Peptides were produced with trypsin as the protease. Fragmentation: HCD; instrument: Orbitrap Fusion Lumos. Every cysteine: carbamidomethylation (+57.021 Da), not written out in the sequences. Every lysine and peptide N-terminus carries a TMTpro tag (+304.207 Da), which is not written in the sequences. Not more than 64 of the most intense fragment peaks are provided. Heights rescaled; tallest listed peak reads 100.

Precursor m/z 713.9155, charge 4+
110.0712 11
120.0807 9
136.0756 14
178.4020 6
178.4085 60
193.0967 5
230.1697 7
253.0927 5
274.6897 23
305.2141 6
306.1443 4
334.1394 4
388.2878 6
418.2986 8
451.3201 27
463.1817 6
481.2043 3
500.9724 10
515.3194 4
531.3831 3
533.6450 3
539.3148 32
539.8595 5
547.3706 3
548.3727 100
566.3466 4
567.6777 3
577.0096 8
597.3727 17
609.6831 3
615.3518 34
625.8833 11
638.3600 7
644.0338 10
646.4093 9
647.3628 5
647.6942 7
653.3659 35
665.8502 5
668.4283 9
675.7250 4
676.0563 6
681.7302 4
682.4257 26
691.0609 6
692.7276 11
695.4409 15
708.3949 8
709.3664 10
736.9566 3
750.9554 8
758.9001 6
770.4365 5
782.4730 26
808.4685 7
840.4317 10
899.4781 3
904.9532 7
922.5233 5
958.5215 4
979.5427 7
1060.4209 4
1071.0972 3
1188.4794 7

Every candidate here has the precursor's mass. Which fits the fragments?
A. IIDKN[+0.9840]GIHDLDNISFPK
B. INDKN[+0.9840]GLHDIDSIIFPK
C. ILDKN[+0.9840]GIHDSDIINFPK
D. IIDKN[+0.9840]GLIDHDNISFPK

A fits best. The b and y ions that match come to 22 for A, 6 for B, 15 for C and 18 for D.

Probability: 0.99
Matched peaks: 110.07 (immonium H); 120.08 (immonium F); 253.09 (internal HD); 274.69 (y2(2+)); 305.21 (whole tag); 418.30 (b1); 451.32 (y1); 481.20 (internal HDLD); 500.97 (b8(3+)); 531.38 (b2); 539.31 (b9(3+)); 539.86 (b4(2+)); 548.37 (y2); 577.01 (b10(3+)); 597.37 (b5(2+)); 615.35 (b11(3+)); 625.88 (b6(2+)); 646.41 (b3); 653.37 (b12(3+)); 682.43 (b7(2+)); 691.06 (b13(3+)); 695.44 (y3); 750.96 (b8(2+)); 782.47 (y4); 808.47 (b9(2+)); 922.52 (b11(2+)); 979.54 (b12(2+)); 1071.10 (b14-NH3(2+))